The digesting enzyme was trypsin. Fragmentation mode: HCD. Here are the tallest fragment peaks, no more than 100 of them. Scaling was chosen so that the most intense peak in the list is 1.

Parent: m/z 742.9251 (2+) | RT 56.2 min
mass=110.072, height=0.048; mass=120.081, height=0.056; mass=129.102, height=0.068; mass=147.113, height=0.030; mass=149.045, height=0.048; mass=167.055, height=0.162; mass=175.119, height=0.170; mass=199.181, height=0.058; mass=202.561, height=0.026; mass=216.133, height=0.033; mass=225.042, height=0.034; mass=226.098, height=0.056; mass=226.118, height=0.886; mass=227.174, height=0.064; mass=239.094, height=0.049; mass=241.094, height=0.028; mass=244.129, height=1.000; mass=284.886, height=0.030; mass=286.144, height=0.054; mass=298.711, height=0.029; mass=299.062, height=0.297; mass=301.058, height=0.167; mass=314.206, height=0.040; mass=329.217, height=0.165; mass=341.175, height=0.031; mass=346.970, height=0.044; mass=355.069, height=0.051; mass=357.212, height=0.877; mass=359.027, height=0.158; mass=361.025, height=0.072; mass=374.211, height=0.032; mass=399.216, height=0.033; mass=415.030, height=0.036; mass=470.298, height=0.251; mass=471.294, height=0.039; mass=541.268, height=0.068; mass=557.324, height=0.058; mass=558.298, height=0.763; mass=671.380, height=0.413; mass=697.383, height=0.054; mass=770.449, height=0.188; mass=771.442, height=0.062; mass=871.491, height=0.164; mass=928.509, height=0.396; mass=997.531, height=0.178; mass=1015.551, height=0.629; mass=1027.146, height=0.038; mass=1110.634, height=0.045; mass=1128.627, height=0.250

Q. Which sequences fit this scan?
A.
#1 [Carbamyl]-SILLSGTVLPSAQR (90%)
#2 [Carbamyl]-SIILSGTVLPSAQR (10%)
Mass alone cannot separate the I and L versions.

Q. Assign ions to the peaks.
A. 244.13 -> b2+, 226.12 -> b2-H2O+, 357.21 -> b3+, 558.30 -> y5+, 1015.55 -> y10+, 671.38 -> y6+, 928.51 -> y9+, 470.30 -> b4+, 1128.63 -> y11+, 770.45 -> y7+, 997.53 -> y10-H2O+, 175.12 -> y1+, 329.22 -> a3+, 871.49 -> y8+, 541.27 -> y5-NH3+, 227.17 -> internal IL, 557.32 -> b5+, 199.18 -> internal IL-CO, 697.38 -> b7-H2O+, 1110.63 -> y11-H2O+, 314.21 -> internal LLS, 216.13 -> a2+, 374.21 -> y3+

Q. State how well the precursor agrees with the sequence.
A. Computed m/z 742.9252, giving -0.1 ppm error.